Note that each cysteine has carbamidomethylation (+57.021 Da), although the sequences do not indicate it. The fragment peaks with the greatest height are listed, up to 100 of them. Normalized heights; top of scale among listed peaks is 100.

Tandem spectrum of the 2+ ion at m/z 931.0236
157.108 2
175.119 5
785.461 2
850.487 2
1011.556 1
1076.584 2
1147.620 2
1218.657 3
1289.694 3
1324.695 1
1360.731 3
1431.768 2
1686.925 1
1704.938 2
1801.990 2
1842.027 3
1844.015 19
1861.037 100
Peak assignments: {"y1+ +R": 175.119, "y9+": 785.461, "y11+ +PE": 1011.556, "y16+": 1324.695, "y20+": 1704.938, "b10+": 850.487, "b12+ +PE": 1076.584, "b13+ +A": 1147.620, "b14+ +A": 1218.657, "b15+ +A": 1289.694, "b16+ +A": 1360.731, "b17+ +A": 1431.768, "b20+ +ALA": 1686.925, "y1-H2O+": 157.108, "prec+": 1861.037}
Peptide: RPALVAGGGAPEAAAAAALAR [99%]
Modifications: none; Calculated monoisotopic mass: 1860.0330 Da; Precursor mass error: -0.2 ppm; Cleavages seen: 10 of 20; From protein: T-complex protein 1 subunit delta (LOC118281587, A0A2H1V5C0); Location: 414-434; Neutral mass: 1860.033 Da; Residues the ladder does not order: P2-V5, A6-A10, P11-E12, A18-A20

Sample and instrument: Species in the dataset: Spodoptera frugiperda and Trichoplusia ni. Sample details: strain: Sf21; material: cells; extract: tryptic peptides, high pH reversed-phase prefractionated; method: MaxQuant Andromeda peak list, HCD FTMS. Enzyme used for proteolysis: trypsin. Fragments with a clear isotope pattern were recalculated as singly charged ions.